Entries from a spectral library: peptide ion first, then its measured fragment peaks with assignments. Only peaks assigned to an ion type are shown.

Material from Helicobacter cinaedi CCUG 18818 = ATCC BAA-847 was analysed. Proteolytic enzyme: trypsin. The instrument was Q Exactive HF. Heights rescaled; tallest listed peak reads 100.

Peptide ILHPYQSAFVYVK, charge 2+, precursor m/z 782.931
110.0716 100 imm. H
120.0810 11 imm. F
129.1024 36 y1-H2O
130.0862 15 y1-NH3
136.0758 33 imm. Y
147.1127 29 y1
199.1806 9 a2
216.0976 7 int QS
233.1283 9 int PY-CO
235.1190 14 int HP
246.1816 16 y2
251.1498 12 int LH
261.1253 6 int PY
346.2243 22 b3-H2O
364.2341 91 b3
389.1815 25 int PYQ
409.2456 14 y3
476.2155 6 int PYQS
508.3118 7 y4
547.2507 11 int PYQSA
601.3191 6 y10++
655.3752 8 y5
660.8417 24 y11-H2O++
669.8459 11 y11++
694.3206 25 int PYQSAF
910.4791 13 b8
941.5114 9 y8
1057.5487 23 b9
1104.5687 12 y9
1156.6191 19 b10
1201.6249 73 y10
1319.6691 7 b11
1320.6670 7 y11-H2O
Confidence: 99%

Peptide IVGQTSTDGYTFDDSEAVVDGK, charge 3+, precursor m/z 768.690
120.0810 100 imm. F
129.1025 32 y1-H2O
130.0866 10 y1-NH3
136.0759 69 imm. Y
147.1131 15 y1
171.1127 7 int AV
185.1648 58 a2
186.0875 19 int GQ
186.1238 6 y2-H2O
199.0721 13 int TD-H2O
204.1345 58 y2
213.1602 34 b2
217.0813 8 int TD
221.1290 36 int TF-CO
231.0596 7 int DD
249.1233 13 int TF
263.1024 14 int FD
270.1081 8 int SEA-H2O
285.1558 13 int VGQ
288.1198 11 int SEA
301.1517 10 y3-H2O
319.1616 56 y3
364.1529 10 int TFD
378.1289 7 int FDD
400.2216 7 y4-H2O
403.1462 12 int DSEA
418.2291 64 y4
437.1683 7 int TDGY
499.2871 14 b5
517.2997 26 y5
588.3371 48 y6
717.3768 17 y7
800.3390 8 y15-H2O++
802.4029 7 b8
804.4140 30 y8
859.4284 14 b9
919.4347 34 y9
1016.4460 11 y10-H2O
1022.4707 9 b10
1034.4612 61 y10
1105.5103 11 b11-H2O
1181.5425 25 y11
1282.5706 14 y12
Confidence: 99%

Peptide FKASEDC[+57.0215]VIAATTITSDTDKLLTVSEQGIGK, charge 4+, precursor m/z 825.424
120.0809 27 imm. F
129.1023 92 y1-H2O
130.0865 10 y1-NH3
147.1126 18 y1
185.1279 12 int IA
187.1439 22 int TI-CO
204.1343 61 y2
215.1383 16 int TI
217.0815 10 int SE
244.1287 12 int DK
276.1703 21 b2
317.2186 13 y3
374.2389 37 y4
402.1621 10 int SEQG
485.2741 16 y5-NH3
502.2983 21 y5
631.3484 21 y6
678.3108 15 b6
688.8321 18 b13-H2O++
718.3725 100 y7
817.4427 45 y8
838.3353 31 b7
845.9441 21 y16++
887.9628 12 y17-NH3++
896.4698 60 y17++
909.4081 13 a8
918.4893 94 y9
937.4033 87 b8
953.0134 28 y18++
953.5198 36 y18++ 13C
1003.5375 28 y19++
1031.5753 46 y10
1050.4948 41 b9
1054.0552 23 y20++
1089.5867 22 y21++
1116.0984 13 y22-H2O++
1116.5785 13 y22-NH3++
1121.5303 26 b10
1125.1019 18 y22++
1134.5548 13 b21++
1144.6616 24 y11
1192.5764 18 b11
Confidence: 99%